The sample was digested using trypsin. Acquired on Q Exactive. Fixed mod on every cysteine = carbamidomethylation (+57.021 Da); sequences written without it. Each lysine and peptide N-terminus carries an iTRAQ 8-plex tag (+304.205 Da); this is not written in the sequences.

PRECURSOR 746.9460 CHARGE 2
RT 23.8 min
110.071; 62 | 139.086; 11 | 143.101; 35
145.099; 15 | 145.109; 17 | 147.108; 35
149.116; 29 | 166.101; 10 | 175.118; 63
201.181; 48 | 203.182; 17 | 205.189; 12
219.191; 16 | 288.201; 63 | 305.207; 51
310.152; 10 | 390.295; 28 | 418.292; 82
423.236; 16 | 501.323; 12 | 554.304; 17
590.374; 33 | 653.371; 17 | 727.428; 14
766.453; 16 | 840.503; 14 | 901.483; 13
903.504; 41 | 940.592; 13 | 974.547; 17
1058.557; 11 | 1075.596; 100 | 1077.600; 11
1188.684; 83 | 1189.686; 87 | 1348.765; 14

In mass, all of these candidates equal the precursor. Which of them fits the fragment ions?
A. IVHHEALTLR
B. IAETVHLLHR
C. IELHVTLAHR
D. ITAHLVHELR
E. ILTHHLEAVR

Option D.

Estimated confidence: near certain, 99%
Peak labels: 175.12 is y1, 288.20 is y2, 554.30 is y4, 653.37 is y5, 766.45 is y6, 903.50 is y7, 974.55 is y8, 1075.60 is y9, 418.29 is b1, 590.37 is b3, 727.43 is b4, 840.50 is b5, 1058.56 is y9-NH3, 501.32 is b2-H2O, 390.30 is a1, 423.24 is int TAHL, 110.07 is imm H